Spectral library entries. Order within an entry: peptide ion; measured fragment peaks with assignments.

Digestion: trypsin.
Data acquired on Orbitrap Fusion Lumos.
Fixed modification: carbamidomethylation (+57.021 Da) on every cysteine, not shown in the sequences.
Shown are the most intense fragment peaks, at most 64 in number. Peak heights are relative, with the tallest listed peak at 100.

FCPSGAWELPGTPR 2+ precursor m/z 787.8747
1267.639 = 100 (y12)
527.293 = 42 (y5)
165.102 = 36
955.496 = 28 (y8)
120.081 = 24 (imm. F)
1083.554 = 20 (y10)
640.377 = 20 (y6)
769.418 = 20 (y7)
1170.588 = 19 (y11)
308.106 = 14 (b2)
313.149 = 12 (int(PSGA))
1026.533 = 9 (y9)
291.079 = 8
280.111 = 7 (a2)
628.269 = 7 (int(PSGAWE))
741.356 = 6
272.171 = 6 (y2)
191.117 = 6
1223.609 = 5
242.113 = 5 (int(PSG))
1249.620 = 5 (y12-H2O)
285.155 = 4
471.235 = 4
510.267 = 4 (y5-NH3)
185.092 = 4 (int(PS))
499.230 = 4 (int(PSGAW))
157.097 = 3 (int(PS-CO))
224.102 = 3 (int(PSG-H2O))
713.356 = 3
255.145 = 3 (y2-NH3)
316.127 = 2 (int(WE))
159.091 = 2 (imm. W)
175.118 = 2 (y1)
1409.656 = 2 (y13-H2O)
202.086 = 2
751.410 = 2 (y7-H2O)
1180.571 = 2
430.238 = 1 (y4)
133.043 = 1 (imm. C(cam))
473.180 = 1
1251.610 = 1
274.052 = 1
177.102 = 1
444.186 = 1 (int(GAWE))
483.266 = 1
623.359 = 1
610.263 = 1
622.365 = 1 (y6-H2O)
212.139 = 1
509.284 = 1 (y5-H2O)
216.097 = 1 (int(SGA))
1152.569 = 1 (y11-H2O)
345.122 = 1 (int(CPS))
481.214 = 1
Assignment confidence: secure, 99%